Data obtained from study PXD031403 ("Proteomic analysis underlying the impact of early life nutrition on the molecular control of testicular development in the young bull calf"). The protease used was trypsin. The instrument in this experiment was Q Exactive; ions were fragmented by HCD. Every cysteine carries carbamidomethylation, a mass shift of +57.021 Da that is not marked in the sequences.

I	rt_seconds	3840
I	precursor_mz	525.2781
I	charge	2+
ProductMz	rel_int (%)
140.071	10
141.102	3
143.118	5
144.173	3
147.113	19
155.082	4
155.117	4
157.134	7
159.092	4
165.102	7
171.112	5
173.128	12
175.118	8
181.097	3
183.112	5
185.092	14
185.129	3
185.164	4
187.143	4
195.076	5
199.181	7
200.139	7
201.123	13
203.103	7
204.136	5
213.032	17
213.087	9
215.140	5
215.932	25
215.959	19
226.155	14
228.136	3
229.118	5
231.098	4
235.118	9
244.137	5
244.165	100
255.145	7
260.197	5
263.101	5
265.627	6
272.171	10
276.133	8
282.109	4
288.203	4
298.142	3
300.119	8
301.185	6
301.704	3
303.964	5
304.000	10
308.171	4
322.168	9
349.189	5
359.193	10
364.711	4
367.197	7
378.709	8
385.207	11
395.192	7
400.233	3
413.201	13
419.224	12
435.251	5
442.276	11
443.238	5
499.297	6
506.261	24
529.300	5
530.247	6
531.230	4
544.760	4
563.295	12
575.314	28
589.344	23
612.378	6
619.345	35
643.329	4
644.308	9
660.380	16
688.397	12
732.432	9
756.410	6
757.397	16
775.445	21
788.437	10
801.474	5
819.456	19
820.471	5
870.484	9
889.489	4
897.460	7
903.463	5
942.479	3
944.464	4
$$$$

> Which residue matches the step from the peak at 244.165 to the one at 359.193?
The distance between the peaks is 115.028, which fits the residue mass of aspartate (D), 115.027.

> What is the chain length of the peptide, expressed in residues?
It has 9 residues.

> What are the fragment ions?
147.113: y1+ +K
244.165: y2+ +P
359.193: y3+ +D
506.261: y4+ +F
619.345: y5+ +L
732.432: y6+ +L
819.456: y7+ +S
231.098: b2+ +ET
226.155: y2-H2O+
213.087: b2-H2O+
300.119: b3-H2O+
413.201: b4-H2O+
203.103: a2+

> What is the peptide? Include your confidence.
ETSLLFDPK 99%

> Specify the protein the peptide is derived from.
Endoplasmic reticulum aminopeptidase 2 (ERAP2, A6QPT7), residues 340 to 348.

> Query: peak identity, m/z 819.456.
m/z 819.456 = y7+; the last 7 residues (SLLFDPK), charge 1+.

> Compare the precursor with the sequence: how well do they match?
By calculation the m/z is 525.2793, which means an error of -2.3 ppm.